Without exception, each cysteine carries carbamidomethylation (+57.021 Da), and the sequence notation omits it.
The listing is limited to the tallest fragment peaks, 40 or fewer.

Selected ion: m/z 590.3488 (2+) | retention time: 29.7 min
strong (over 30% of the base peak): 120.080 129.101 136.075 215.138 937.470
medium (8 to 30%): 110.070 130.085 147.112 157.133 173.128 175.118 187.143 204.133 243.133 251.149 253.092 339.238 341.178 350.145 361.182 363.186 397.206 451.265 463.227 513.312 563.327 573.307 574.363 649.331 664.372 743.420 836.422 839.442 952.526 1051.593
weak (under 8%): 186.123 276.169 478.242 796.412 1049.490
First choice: KVLDTIISYK [0.99]
Chemical formula: C55H94N12O16 | Monoisotopic mass: 1178.6911 Da | Matched intensity: 32% | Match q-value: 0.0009 | Organism: Flavobacterium johnsoniae
Peak labels:
| m/z | ion |
|---|---|
| 129.101 | y1-H2O |
| 136.075 | Imm-Y |
| 147.112 | y1 |
| 952.526 | y8 |
| 130.085 | y1-NH3 |
| 1051.593 | y9 |
| 839.442 | y7 |
| 397.206 | y3 |

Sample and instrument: Sample from Flavobacterium johnsoniae UW101. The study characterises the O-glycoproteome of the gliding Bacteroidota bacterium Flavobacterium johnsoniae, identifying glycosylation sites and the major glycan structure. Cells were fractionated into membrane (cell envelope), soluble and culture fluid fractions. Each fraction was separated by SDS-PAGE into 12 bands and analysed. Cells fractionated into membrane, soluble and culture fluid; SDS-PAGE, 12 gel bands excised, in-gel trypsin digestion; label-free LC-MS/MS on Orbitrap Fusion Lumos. Experimental condition: strain: UW101; material: soluble fraction; extract: SDS-PAGE gel bands, trypsin digest. Enzyme: trypsin. Source instrument: Orbitrap Fusion Lumos.